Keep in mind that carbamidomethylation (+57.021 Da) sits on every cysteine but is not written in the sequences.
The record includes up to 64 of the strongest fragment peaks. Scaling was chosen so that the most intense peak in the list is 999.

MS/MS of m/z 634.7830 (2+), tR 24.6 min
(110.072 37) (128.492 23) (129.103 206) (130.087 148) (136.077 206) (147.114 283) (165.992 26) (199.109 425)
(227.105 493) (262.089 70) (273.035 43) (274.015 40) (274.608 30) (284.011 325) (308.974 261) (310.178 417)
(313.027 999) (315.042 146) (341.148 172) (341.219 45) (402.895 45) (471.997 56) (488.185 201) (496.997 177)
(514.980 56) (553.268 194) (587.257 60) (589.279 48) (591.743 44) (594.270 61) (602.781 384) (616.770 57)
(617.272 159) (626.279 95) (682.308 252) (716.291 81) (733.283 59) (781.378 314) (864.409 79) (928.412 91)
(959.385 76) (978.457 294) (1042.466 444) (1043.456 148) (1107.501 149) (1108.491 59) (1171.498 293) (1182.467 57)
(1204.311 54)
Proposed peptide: PENM(+15.99)VENEYK
Probability correct: 99%
Alternative assignments: none
Modified residues: oxidation on M4 | Calculated mass: 1267.5391 Da | Cleavages seen: 8 of 9 | Protein match: THO complex subunit 1 (THOC1, Q96FV9) | Neutral mass: 1267.551 Da
Peak annotations:
ion	m/z
y1-18	129.103
y1-17	130.087
Y immonium	136.077
y1	147.114
a2	199.109
b2	227.105
int NM(+15.99)	262.089
y2	310.178
b3	341.148
b4	488.185
y4	553.268
b5	587.257
precursor-64^2	602.781
y5	682.308
b6	716.291
y6	781.378
y7	928.412
b8	959.385
y8-64	978.457
y8	1042.466
y9-64	1107.501
y9	1171.498

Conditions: Origin (species): Homo sapiens. Fragmentation | HCD.